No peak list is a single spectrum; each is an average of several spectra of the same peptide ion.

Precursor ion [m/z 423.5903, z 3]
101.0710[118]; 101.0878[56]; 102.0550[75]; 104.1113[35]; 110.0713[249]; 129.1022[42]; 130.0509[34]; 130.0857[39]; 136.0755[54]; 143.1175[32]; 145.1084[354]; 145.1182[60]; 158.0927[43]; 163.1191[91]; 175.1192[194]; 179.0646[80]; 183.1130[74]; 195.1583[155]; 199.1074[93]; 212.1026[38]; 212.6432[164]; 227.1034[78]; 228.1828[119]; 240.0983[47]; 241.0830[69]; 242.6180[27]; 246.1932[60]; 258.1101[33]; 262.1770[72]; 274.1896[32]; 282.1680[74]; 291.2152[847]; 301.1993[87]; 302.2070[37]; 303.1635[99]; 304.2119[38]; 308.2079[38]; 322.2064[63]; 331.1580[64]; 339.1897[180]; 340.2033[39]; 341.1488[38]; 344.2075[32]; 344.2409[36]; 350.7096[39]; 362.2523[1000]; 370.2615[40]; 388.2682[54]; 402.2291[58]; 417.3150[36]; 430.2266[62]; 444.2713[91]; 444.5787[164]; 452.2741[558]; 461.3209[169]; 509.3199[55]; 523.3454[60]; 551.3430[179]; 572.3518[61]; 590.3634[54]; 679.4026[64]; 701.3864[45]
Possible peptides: {"(itraq4)-HGLVQEVAK(itraq4)": "99%"}
Chemical formula: C51[13C]6H97N15[15N]2O15
Theoretical neutral mass: 1267.7492 Da
Intensity explained: 60%
Cleavages seen: 8 of 8
Protein: Delta-aminolevulinic acid dehydratase 1, chloroplastic (HEMB1, Q9SFH9)
Residues: 159-167
Species: Arabidopsis thaliana
Fragment assignments: 291.2152 y1; 362.2523 y2; 461.3209 y3; 590.3634 y4; 282.1680 b1; 339.1897 b2; 452.2741 b3; 551.3430 b4; 679.4026 b5; 340.2033 b5++; 274.1896 y1-NH3; 344.2409 y2-H2O; 572.3518 y4-H2O; 350.7096 y5-H2O++; 523.3454 a4; 240.0983 QE-H2O internal; 258.1101 QE internal; 101.0710 Q immonium; 102.0550 E immonium; 110.0713 H immonium; 145.1084 whole tag

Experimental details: This one is from Arabidopsis thaliana. Fragment ions were generated by HCD.